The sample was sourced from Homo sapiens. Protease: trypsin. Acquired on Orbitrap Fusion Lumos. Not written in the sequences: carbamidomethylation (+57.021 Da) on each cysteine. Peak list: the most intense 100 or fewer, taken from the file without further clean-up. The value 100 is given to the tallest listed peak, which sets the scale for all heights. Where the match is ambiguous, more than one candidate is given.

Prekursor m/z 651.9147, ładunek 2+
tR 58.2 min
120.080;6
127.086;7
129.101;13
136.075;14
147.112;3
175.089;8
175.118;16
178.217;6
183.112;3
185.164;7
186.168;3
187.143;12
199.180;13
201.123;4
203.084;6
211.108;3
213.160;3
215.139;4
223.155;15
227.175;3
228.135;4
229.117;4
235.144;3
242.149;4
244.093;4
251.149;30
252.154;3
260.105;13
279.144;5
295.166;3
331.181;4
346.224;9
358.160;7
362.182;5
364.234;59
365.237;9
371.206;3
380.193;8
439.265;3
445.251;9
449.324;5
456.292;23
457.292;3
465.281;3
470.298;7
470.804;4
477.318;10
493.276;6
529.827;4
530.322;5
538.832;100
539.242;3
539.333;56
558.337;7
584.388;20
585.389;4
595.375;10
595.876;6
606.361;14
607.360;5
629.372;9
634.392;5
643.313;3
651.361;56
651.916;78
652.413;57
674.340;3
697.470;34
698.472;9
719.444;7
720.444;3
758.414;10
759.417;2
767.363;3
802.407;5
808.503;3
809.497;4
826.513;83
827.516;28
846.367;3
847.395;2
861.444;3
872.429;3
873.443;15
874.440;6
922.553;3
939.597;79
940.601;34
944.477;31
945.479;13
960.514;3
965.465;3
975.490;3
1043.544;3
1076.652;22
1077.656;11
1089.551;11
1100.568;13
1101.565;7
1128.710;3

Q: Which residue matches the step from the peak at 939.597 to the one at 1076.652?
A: Taking the difference yields 137.055, in agreement with histidine (H), residue mass 137.059.

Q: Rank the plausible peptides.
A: {"LIHLEIKPAIR": "confident, 99%"}

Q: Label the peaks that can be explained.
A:
538.832  y9²⁺
826.513  y7
939.597  y8
651.916  p²⁺
364.234  b3
652.413  p²⁺ M+1
539.333  y9²⁺ M+1
940.601  y8 M+1
697.470  y6
251.149  int IH
827.516  y7 M+1
456.292  y4
1076.652  y9
584.388  y5
175.118  y1
223.155  int IH-CO
606.361  b5
199.180  a2
1077.656  y9 M+1
477.318  b4
595.375  y10²⁺
365.237  b3 M+1
346.224  b3-H2O
698.472  y6 M+1
380.193  int HLE
719.444  b6
470.298  y8²⁺
493.276  int IHLE
595.876  y10²⁺ M+1
530.322  y9-NH3²⁺
449.324  a4
607.360  b5 M+1
362.182  int HLE-H2O
585.389  y5 M+1
470.804  y8²⁺ M+1
529.827  y9-H2O²⁺
457.292  y4 M+1
439.265  y4-NH3
808.503  y7-H2O
1128.710  b10
252.154  int IH M+1
227.175  b2
720.444  b6 M+1

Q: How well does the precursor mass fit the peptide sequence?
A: -2.7 ppm, based on a calculated m/z of 651.9164.

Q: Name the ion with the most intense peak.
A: That's y9²⁺ at m/z 538.832, in other words the last 9 residues (HLEIKPAIR), charge 2+.